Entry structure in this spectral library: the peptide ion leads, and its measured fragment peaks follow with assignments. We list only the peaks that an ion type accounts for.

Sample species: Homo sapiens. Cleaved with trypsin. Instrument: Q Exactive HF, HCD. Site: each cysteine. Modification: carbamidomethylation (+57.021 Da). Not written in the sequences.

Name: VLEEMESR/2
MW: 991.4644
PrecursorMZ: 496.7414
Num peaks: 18
158.093 5 y1-NH3
175.120 16 y1
185.166 64 a2
213.161 24 b2
215.140 9 internal LE-CO
241.083 2 internal EE-H2O
243.135 7 internal LE
259.093 2 internal EE
261.091 2 internal EM
262.152 19 y2
342.204 2 b3
391.195 8 y3
522.236 20 y4
633.269 4 y5-H2O
651.279 36 y5
762.309 12 y6-H2O
780.322 100 y6
893.406 23 y7
Probability correct: 0.99

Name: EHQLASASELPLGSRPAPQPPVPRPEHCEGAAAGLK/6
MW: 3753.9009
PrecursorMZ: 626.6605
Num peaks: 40
130.087 10 y1-NH3
147.113 15 y1
159.077 8 internal AS
183.150 66 internal LP-CO
189.088 12 internal SE-CO
199.072 19 internal SE-H2O
211.145 22 internal LP
217.083 36 internal SE
249.099 11 b2-H2O
267.110 22 b2
317.219 11 y3
330.167 9 internal SEL
377.158 19 b3-H2O
388.257 9 y4
395.168 31 b3
438.717 8 y9^2+
468.217 10 b9-H2O^2+
490.242 17 b4-H2O
508.253 24 b4
561.279 14 b5-H2O
579.290 37 b5
587.353 20 y7
595.976 49 y17^3+
648.311 27 b6-H2O
666.318 17 b6
716.397 10 y8
719.349 23 b7-H2O
737.360 21 b7
746.872 25 y14^2+
806.381 22 b8-H2O
824.393 10 b8
827.095 52 y24^3+
844.933 60 y16^2+
864.789 29 y25^3+
876.430 9 y9
893.460 100 y17^2+
897.141 41 y26^3+
935.422 35 b9-H2O
953.435 44 b9
1066.519 9 b10
Probability correct: 0.99